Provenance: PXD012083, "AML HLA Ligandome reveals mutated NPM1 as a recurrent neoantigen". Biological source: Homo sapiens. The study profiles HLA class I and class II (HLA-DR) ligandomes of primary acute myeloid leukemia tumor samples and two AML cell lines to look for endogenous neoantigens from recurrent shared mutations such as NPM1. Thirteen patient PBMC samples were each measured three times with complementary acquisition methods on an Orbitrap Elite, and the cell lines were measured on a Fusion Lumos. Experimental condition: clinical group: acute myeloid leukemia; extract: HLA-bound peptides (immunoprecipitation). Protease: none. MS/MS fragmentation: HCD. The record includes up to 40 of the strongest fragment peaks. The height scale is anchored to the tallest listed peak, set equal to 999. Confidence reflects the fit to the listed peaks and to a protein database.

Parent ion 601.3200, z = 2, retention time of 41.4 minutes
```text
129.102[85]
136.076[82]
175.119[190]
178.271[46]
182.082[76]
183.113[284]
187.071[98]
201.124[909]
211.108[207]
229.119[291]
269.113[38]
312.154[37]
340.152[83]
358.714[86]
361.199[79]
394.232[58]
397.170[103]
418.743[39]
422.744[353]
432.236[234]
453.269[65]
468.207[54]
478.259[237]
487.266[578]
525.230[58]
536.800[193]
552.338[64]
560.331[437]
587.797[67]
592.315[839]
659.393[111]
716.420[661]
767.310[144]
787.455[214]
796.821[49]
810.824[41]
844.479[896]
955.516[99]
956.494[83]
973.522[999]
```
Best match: EVEGAGVKAWR (confidence 99%)
Modified residues: none | Elemental formula: C53H84N16O16 | Share of listed intensity explained: 88% | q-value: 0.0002 | Protein: Arrestin domain-containing protein 1 (ARRDC1, Q8N5I2) | Position in protein: 224-234 | Stretches of unproven order: none
Ion assignments:
```text
129.102[85] = ?
136.076[82] = ?
175.119[190] = y1
178.271[46] = ?
182.082[76] = ?
183.113[284] = ?
187.071[98] = int(EG)
201.124[909] = a2
211.108[207] = b2-H2O
229.119[291] = b2
269.113[38] = ?
312.154[37] = ?
340.152[83] = b3-H2O
358.714[86] = y6++
361.199[79] = y2
394.232[58] = y7++
397.170[103] = b4-H2O
418.743[39] = ?
422.744[353] = y8++
432.236[234] = y3
453.269[65] = ?
468.207[54] = b5-H2O
478.259[237] = y9-H2O++
487.266[578] = y9++
525.230[58] = b6-H2O
536.800[193] = y10++
552.338[64] = ?
560.331[437] = y4
587.797[67] = ?
592.315[839] = prec-H2O++
659.393[111] = y5
716.420[661] = y6
767.310[144] = ?
787.455[214] = y7
796.821[49] = ?
810.824[41] = ?
844.479[896] = y8
955.516[99] = y9-H2O
956.494[83] = y9-NH3
973.522[999] = y9
```